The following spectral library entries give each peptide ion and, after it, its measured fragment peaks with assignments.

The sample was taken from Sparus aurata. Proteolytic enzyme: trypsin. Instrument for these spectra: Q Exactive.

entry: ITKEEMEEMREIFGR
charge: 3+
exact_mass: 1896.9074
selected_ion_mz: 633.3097
productMz: [136.075, 141.065, 141.102, 142.122, 147.112, 158.092, 169.133, 173.128, 175.118, 183.149, 185.128, 185.164, 186.087, 187.144, 197.128, 199.107, 201.123, 211.143, 213.159, 215.138, 217.136, 225.123, 227.102, 230.149, 240.133, 243.133, 258.144, 271.128, 278.152, 283.140, 341.144, 400.170, 454.229, 454.741, 478.268, 519.262, 531.274, 539.782, 556.253, 561.930, 595.614, 620.317, 625.336, 649.300, 670.420, 688.328, 693.853, 704.816, 713.823, 717.364, 738.421, 750.397, 769.337, 769.840, 778.344, 783.402, 842.392, 852.461, 892.916, 909.547, 965.468, 981.503, 1078.557, 1159.576]
rel_int: [20, 26, 6, 9, 36, 78, 8, 11, 18, 11, 6, 18, 25, 23, 8, 24, 16, 9, 11, 19, 9, 7, 27, 15, 8, 20, 11, 14, 17, 6, 21, 10, 11, 17, 16, 6, 7, 58, 7, 24, 13, 18, 20, 18, 6, 7, 21, 6, 33, 11, 7, 6, 8, 11, 100, 6, 56, 30, 34, 18, 6, 19, 46, 7]
ion: [null, null, null, null, null, "y(1)-17", null, null, "y(1)", null, null, null, null, "a(2)", "b(2)-18", null, null, null, null, "b(2)", null, null, null, null, null, null, null, null, null, null, null, null, null, "y(7)^2+", null, "y(8)^2+", null, null, null, "y(13)^3+", "y(14)^3+", null, null, "y(10)^2+", null, null, null, "y(11)-18^2+", "y(11)^2+", null, null, null, "y(12)-18^2+", "y(12)-18^2+ 13C", "y(12)^2+", null, "y(13)^2+", null, "y(14)^2+", null, null, null, null, null]
Reliability: 99%

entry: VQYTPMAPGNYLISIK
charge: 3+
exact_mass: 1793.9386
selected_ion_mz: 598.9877
productMz: [127.086, 129.065, 129.102, 130.086, 136.075, 143.117, 147.112, 153.101, 155.081, 157.133, 159.091, 171.112, 173.128, 175.118, 183.112, 185.164, 199.179, 201.105, 201.122, 203.120, 211.107, 215.138, 228.133, 229.099, 231.114, 256.143, 260.195, 265.117, 269.123, 281.153, 284.138, 300.137, 325.185, 335.134, 347.227, 391.196, 393.175, 399.205, 404.192, 432.185, 460.312, 474.198, 474.234, 492.243, 494.276, 500.247, 502.790, 517.273, 528.242, 545.270, 573.396, 589.292, 641.371, 658.351, 720.337, 727.375, 736.458, 791.376, 843.430, 850.499, 907.520, 914.468, 967.553, 1004.573]
rel_int: [13, 9, 70, 29, 58, 14, 65, 9, 31, 13, 16, 13, 22, 26, 10, 15, 13, 18, 24, 19, 11, 13, 60, 26, 13, 13, 18, 9, 32, 15, 12, 30, 12, 9, 41, 23, 13, 11, 17, 22, 24, 10, 9, 30, 15, 17, 100, 11, 17, 27, 19, 18, 17, 12, 11, 9, 15, 9, 13, 18, 56, 27, 9, 70]
ion: ["internal-PG-28", null, "y(1)-18", "y(1)-17", "Imm-Y", null, "y(1)", null, "internal-PG", null, null, null, "internal-IS-28", null, "internal-IS-18", null, null, "internal-PM-28", "internal-IS", null, "b(2)-17", null, "b(2)", "internal-PM", null, null, "y(2)", "internal-YT", "internal-PGN", null, null, "internal-PMA", null, "internal-GNY", "y(3)", "b(3)", "internal-QYT", null, null, "internal-PGNY", "y(4)", null, "b(4)-18", "b(4)", "y(9)-17^2+", null, "y(9)^2+", null, null, "internal-PGNYL", "y(5)", "b(5)", null, "internal-PGNYLI", "b(6)", null, "y(6)", "b(7)", null, "y(7)", "y(8)", null, null, "y(9)"]
Reliability: 99%

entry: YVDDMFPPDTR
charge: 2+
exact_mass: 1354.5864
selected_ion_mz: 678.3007
productMz: [101.071, 102.055, 104.053, 110.071, 112.087, 116.071, 120.081, 129.066, 129.102, 130.086, 136.076, 147.113, 169.097, 173.128, 175.119, 190.053, 197.128, 201.123, 215.139, 225.123, 233.164, 235.144, 240.134, 243.133, 244.092, 257.160, 258.144, 263.138, 266.153, 275.171, 276.166, 331.208, 354.165, 362.101, 372.175, 426.695, 485.307, 493.192, 519.743, 531.299, 548.233, 556.346, 585.298, 603.767, 620.319, 629.300, 637.780, 638.274, 646.786, 684.293, 693.852, 732.365, 750.394, 755.331, 814.917, 831.363, 839.401, 863.405, 902.396, 965.470, 978.431, 1023.525, 1093.454, 1239.631]
rel_int: [6, 15, 5, 5, 3, 3, 16, 5, 9, 6, 35, 9, 5, 3, 15, 4, 18, 4, 34, 8, 3, 26, 3, 9, 3, 6, 10, 7, 6, 5, 23, 5, 7, 4, 3, 3, 4, 4, 3, 5, 3, 5, 27, 5, 22, 3, 3, 4, 100, 4, 13, 11, 5, 4, 6, 3, 3, 6, 3, 4, 4, 3, 13, 4]
ion: [null, null, "Imm-M", null, "Imm-R-17", null, "Imm-F", null, null, null, "Imm-Y", null, null, null, "y(1)", null, null, null, null, null, null, "a(2)", null, null, null, null, null, "b(2)", null, null, "y(2)", null, null, "internal-DDM", null, null, null, "b(4)", null, null, null, null, "y(5)", null, null, null, null, null, null, null, null, "y(6)", null, null, null, null, null, "y(7)", null, null, "y(8)", null, "y(9)", null]
Reliability: 99%